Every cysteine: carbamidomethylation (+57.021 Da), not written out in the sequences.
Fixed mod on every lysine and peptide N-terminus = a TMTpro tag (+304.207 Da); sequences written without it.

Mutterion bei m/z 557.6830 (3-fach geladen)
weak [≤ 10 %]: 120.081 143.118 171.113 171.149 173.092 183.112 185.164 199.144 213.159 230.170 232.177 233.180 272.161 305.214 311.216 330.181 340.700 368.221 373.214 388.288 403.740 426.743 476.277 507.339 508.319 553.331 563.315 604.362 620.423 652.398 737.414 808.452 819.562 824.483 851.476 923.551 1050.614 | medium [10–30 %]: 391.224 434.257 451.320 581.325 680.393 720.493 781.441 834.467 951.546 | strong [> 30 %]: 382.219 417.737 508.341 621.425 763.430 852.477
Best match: EFVTAVVLGK (high)
Chemical formula: C66[13C]14H133N13[15N]4O20
Theoretical neutral mass: 1670.0264 Da
Precursor error: +0.5 ppm
Matched intensity: 75%
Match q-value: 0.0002
Precursor neutral mass: 1670.027 Da
Marked peaks:
  451.320 y1
  508.341 y2
  621.425 y3
  311.216 y3 2+
  720.493 y4
  819.562 y5
  434.257 b1
  581.325 b2
  680.393 b3
  781.441 b4
  852.477 b5
  951.546 b6
  1050.614 b7
  563.315 b2-H2O
  763.430 b4-H2O
  834.467 b5-H2O
  553.331 a2
  652.398 a3
  824.483 a5
  923.551 a6
  143.118 int(AV-CO)
  171.113 int(AV)
  171.149 int(VV-CO)
  173.092 int(TA)
  185.164 int(VL-CO)
  199.144 int(VV)
  213.159 int(VL)
  272.161 int(VTA)
  120.081 imm(F)
  305.214 tag ion

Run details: The sample was prepared from Mus musculus. Sample details: material: cerebellum; tmt mix: wild type and Fmr1 knockout. Digestion protease: trypsin. The peptide ions were fragmented by HCD; the mass spectrometer was Orbitrap Eclipse.